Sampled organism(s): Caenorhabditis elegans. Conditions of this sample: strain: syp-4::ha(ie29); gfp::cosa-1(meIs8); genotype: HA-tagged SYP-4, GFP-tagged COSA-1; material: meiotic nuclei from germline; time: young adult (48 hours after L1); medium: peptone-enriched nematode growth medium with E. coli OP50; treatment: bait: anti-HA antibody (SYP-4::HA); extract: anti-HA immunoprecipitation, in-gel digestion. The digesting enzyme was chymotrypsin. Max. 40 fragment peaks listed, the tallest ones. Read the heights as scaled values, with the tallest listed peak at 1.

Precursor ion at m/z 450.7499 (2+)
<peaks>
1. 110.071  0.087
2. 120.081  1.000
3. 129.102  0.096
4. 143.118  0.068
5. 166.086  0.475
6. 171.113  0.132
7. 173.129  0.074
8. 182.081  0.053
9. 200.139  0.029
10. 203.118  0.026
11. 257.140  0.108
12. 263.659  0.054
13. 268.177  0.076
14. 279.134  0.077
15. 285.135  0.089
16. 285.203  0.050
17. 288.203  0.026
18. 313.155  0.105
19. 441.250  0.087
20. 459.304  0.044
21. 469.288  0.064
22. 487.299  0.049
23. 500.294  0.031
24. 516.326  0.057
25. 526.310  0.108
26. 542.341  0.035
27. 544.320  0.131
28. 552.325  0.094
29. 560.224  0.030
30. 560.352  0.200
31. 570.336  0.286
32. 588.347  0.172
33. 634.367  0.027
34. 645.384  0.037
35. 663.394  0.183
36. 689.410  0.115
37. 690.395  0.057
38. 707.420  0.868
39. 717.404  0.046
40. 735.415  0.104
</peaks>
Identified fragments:
166.086,y1
313.155,y2
285.203,b2
487.299,b4
588.347,b5
735.415,b6
268.177,b2-NH3
469.288,b4-H2O
570.336,b5-H2O
717.404,b6-H2O
459.304,a4
560.352,a5
707.420,a6
120.081,imm. F
Best match: KRTTTFF [0.99]
Modifications: none
Chemical formula: C42H65N11O11
Bonds covered: 4 of 6
From protein: ATP-dependent RNA helicase (B0511.6, O61815)
Precursor neutral mass: 899.485 Da
Residues whose order the peaks leave open: K1-R2